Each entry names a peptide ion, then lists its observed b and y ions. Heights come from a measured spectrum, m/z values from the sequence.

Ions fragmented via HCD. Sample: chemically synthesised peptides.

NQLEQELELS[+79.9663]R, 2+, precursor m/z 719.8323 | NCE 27
175.1190	7	y1
243.1088	100	b2
342.1173	9	y2
356.1928	46	b3
455.2014	7	y3
485.2354	15	b4
584.2440	9	y4
613.2940	6	b5
662.8109	4	y10²⁺
697.3280	15	y5
742.3366	8	b6
826.3706	11	y6
855.4207	4	b7
954.4292	12	y7
984.4633	4	b8
1083.4718	35	y8
1097.5474	2	b9
1196.5559	45	y9

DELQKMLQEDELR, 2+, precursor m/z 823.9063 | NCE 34
175.1190	29	y1
245.0768	100	b2
288.2030	28	y2
358.1609	33	b3
417.2456	23	y3
486.2195	8	b4
532.2725	12	y4
581.3002	16	y9²⁺
614.3144	1	b5
645.3295	3	y10²⁺
661.3151	15	y5
701.8716	7	y11²⁺
745.3549	12	b6
766.3929	5	y12²⁺
789.3737	28	y6
858.4390	4	b7
902.4578	44	y7
986.4976	1	b8
1033.4983	54	y8
1161.5933	28	y9
1289.6519	7	y10

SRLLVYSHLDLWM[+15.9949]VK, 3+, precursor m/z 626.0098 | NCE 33
147.1128	46	y1
244.1404	8	b2
246.1812	18	y2
393.2166	11	y3
470.3085	11	b4
478.7693	43	b8²⁺
529.2786	17	y8²⁺
535.3113	16	b9²⁺
569.3770	36	b5
572.7946	4	y9²⁺
579.2960	13	y4
592.8248	100	b10²⁺
649.3668	55	b11²⁺
654.3263	5	y10²⁺
692.3800	14	y5
732.4403	37	b6
742.4064	16	b12²⁺
807.4069	41	y6
815.9241	13	b13²⁺
816.9445	7	y13²⁺
819.4723	92	b7
865.4584	3	b14²⁺
920.4910	28	y7
956.5312	16	b8
1057.5499	3	y8
1184.6422	3	b10

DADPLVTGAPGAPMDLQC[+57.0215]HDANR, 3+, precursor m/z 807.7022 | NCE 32
175.1190	4	y1
187.0713	5	b2
302.0983	7	b3
360.1990	9	y3
399.1510	16	b4
475.2259	5	y4
507.2327	1	y8²⁺
512.2351	12	b5
611.3035	15	b6
612.2849	7	y5
678.7928	44	y11²⁺
712.3512	5	b7
714.3113	7	y12²⁺
742.8221	7	y13²⁺
769.3727	1	b8
772.3155	17	y6
791.3484	100	y14²⁺
826.8670	5	y15²⁺
840.4098	2	b9
855.3777	8	y16²⁺
900.3741	8	y7
905.9016	19	y17²⁺
955.4358	7	y18²⁺
1011.9778	1	y19²⁺
1013.4581	11	y8
1060.5043	1	y20²⁺
1128.4851	6	y9
1259.5255	4	y10
1356.5784	34	y11
1484.6370	4	y13
1581.6897	6	y14

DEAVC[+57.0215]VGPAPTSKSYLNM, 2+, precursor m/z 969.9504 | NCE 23
264.1013	62	y2
316.1139	50	b3
377.1853	25	y3
415.1823	38	b4
575.2130	38	b5
674.2814	50	b6
731.3029	25	b7
762.8629	38	y14²⁺
812.3971	25	y15²⁺
838.4034	50	b16²⁺
895.4249	75	b17²⁺
899.3928	38	b9
912.4370	25	y17²⁺
1040.5081	50	y9
1208.5980	50	y11
1265.6195	100	y12
1364.6879	12	y13
1524.7185	25	y14

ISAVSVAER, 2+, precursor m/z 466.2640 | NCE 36
175.1190	34	y1
201.1234	19	b2
272.1605	6	b3
304.1616	3	y2
375.1987	14	y3
474.2671	17	y4
561.2991	98	y5
660.3675	43	y6
731.4046	70	y7
757.4091	1	b8
818.4366	100	y8

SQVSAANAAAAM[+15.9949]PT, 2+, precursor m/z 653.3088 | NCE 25
216.0979	21	b2
217.1183	100	y2
315.1663	10	b3
364.1537	14	y3
473.2354	5	b5
506.2279	10	y5
544.2725	7	b6
577.2650	7	y6
729.3526	7	b8
800.3897	7	b9
942.4639	7	b11
1089.4994	21	b12
1090.5198	7	y12

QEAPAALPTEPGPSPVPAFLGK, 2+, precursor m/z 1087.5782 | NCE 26
204.1343	4	y2
258.1085	5	b2
317.2183	2	y3
329.1456	12	b3
464.2867	2	y4
497.2354	2	b5
568.2725	11	b6
632.3766	21	y6
681.3566	39	b7
747.4036	12	y15²⁺
803.9456	5	y16²⁺
828.4978	5	y8
923.5091	31	y19²⁺
959.0276	8	y20²⁺
1008.4996	11	b10
1012.5826	3	y10
1166.6569	50	y12
1295.6995	2	y13
1493.7998	100	y15
1542.7799	4	b16
1606.8839	12	y16
1846.0109	5	y19

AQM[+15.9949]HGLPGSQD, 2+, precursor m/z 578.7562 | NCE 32
134.0448	6	y1
200.1030	8	b2
262.1034	12	y2
349.1354	7	y3
404.6922	6	b8²⁺
448.2082	5	b9²⁺
484.1973	6	b4
503.2096	69	y5
541.2188	31	b5
654.3028	100	b6
808.3770	13	b8
895.4091	12	b9